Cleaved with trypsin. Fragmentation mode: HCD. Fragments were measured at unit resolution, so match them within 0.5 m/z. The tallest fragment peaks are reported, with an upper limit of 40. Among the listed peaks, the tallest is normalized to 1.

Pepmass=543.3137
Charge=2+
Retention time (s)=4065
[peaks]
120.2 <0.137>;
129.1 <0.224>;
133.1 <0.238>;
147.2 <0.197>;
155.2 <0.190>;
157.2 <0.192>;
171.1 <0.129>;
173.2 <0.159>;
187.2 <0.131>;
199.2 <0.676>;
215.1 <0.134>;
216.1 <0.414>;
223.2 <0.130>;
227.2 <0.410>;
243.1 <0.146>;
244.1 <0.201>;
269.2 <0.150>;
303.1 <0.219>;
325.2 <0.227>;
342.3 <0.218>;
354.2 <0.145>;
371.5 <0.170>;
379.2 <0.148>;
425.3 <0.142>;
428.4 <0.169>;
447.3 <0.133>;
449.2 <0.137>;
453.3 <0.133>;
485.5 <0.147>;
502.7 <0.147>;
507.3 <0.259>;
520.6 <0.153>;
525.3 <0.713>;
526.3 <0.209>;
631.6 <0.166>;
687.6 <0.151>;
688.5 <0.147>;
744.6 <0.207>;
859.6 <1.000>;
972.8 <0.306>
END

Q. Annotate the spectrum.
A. 147.2 (y1 +K), 631.6 (y5), 744.6 (y6 +I), 859.6 (y7 +D), 972.8 (y8 +L), 227.2 (b2 +LL), 342.3 (b3 +D), 199.2 (a2)

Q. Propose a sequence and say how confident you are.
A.
1. LLDIENQLK (99%)

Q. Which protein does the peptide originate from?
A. Chaperone protein ClpB (clpB, Q9RVI3), residues 432 to 440.

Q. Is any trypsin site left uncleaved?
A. No, none.